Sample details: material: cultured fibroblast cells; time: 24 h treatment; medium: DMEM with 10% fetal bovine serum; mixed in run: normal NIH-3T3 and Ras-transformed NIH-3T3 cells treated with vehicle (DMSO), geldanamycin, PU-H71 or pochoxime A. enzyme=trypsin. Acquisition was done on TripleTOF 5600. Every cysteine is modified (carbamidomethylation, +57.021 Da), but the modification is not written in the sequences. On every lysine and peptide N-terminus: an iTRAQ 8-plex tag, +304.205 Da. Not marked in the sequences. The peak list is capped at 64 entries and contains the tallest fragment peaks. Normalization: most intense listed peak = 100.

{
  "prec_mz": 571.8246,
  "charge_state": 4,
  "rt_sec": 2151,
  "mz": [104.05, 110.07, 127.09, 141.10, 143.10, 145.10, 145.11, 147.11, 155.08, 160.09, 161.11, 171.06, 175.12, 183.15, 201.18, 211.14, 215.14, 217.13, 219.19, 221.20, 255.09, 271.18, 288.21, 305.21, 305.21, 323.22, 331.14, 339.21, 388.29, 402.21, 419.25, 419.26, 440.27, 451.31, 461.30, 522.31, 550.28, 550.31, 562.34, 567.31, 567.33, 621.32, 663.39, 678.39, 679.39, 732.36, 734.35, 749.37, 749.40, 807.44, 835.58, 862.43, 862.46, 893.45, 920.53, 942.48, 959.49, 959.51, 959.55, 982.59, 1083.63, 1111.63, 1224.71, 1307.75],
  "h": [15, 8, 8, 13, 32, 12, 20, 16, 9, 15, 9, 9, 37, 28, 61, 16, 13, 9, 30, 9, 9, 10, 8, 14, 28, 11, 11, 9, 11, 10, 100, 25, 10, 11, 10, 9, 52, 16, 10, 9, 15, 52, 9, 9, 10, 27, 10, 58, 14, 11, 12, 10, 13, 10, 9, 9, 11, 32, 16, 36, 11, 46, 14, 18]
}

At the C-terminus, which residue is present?
R, that is, arginine.

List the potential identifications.
NMKELTPLQAMMLR (confidence 0.99)

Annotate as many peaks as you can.
175.12 -> y1+; 419.25 -> y3+; 550.28 -> y4+; 621.32 -> y5+; 749.37 -> y6+; 862.46 -> y7+; 959.51 -> y8+; 419.26 -> b1+; 982.59 -> b3+; 1111.63 -> b4+; 1224.71 -> b5+; 663.39 -> b6++; 271.18 -> y2-NH3+; 402.21 -> y3-NH3+; 732.36 -> y6-NH3+; 942.48 -> y8-NH3+; 1307.75 -> b6-H2O+; 522.31 -> a2+; 567.33 -> p-H2O++++; 183.15 -> internal PL-CO; 211.14 -> internal PL; 215.14 -> internal LT; 331.14 -> internal QAM; 104.05 -> M immonium; 305.21 -> whole tag

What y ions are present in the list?
y1, y3, y4, y5, y6, y7 and y8.

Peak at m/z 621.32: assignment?
m/z 621.32 is assigned as y5+, that is, the last 5 residues (AMMLR), charge 1+.

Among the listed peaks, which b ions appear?
b1, b3, b4, b5 and b6.

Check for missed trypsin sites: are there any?
The enzyme failed to cut after K3, giving a count of 1.